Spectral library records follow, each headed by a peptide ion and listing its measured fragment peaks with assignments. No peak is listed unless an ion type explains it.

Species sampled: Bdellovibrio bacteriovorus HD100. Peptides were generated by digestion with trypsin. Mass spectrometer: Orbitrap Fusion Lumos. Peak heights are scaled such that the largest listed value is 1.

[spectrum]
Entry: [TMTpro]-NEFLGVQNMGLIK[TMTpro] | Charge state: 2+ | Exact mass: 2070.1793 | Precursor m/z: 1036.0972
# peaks
451.319  1.00 y1
548.300  0.32 b2
564.403  0.39 y2
695.368  0.48 b3
734.511  0.68 y4
808.449  0.69 b4
865.469  0.51 b5
964.542  0.50 b6
1027.586  0.23 precursor-NH3^2+
1090.613  0.24 y7-NH3
1107.654  0.41 y7
1206.640  0.30 b8
1263.742  0.31 y9
1337.687  0.24 b9
1620.868  0.25 b12
Probability correct: 0.99

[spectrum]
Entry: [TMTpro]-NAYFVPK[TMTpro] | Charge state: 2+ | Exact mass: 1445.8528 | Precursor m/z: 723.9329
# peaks
305.214  0.05 tag ion
419.257  0.14 b1
451.320  0.12 y1
462.298  0.07 a2
490.295  0.11 b2
548.372  1.00 y2
625.363  0.08 a3
647.441  0.13 y3
653.357  0.20 b3
772.431  0.05 a4
794.510  0.09 y4
800.426  0.48 b4
871.499  0.08 a5
899.492  0.42 b5
957.573  0.05 y5
Probability correct: 0.99

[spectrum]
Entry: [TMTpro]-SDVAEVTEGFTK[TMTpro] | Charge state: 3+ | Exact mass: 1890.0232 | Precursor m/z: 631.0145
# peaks
120.081  0.10 immonium F
201.087  0.06 internal AE
201.122  0.03 internal VT
203.102  0.04 internal TE-CO
231.097  0.06 internal TE
249.123  0.02 internal FT
288.118  0.08 internal TEG
305.214  0.04 tag ion
369.726  0.04 y4-H2O^2+
392.246  0.02 b1
451.320  0.34 y1
507.273  0.21 b2
534.356  0.02 y2-H2O
552.367  0.51 y2
578.346  0.02 a3
606.341  0.39 b3
649.382  0.02 a4
677.378  0.52 b4
681.426  0.01 y3-H2O
699.435  0.15 y3
738.447  0.04 y4-H2O
756.457  0.34 y4
778.425  0.07 a5
806.420  1.00 b5
867.491  0.02 y5-H2O
877.492  0.02 a6
885.498  0.08 y5
905.489  0.18 b6
968.535  0.01 y6-H2O
986.547  0.05 y6
988.525  0.06 b7-H2O
1006.533  0.03 b7
1135.574  0.01 b8
1192.601  0.04 b9
Probability correct: 0.99

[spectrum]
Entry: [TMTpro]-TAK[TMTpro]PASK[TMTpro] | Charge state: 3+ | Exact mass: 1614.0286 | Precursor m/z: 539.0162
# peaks
305.214  0.23 tag ion
406.261  0.14 b1
451.320  0.13 y1
455.304  0.35 b3^2+
477.300  0.15 b2
569.876  0.13 y5^2+
605.395  0.12 y6^2+
609.391  0.06 y3
706.442  1.00 y4
909.602  0.07 b3
Probability correct: 0.99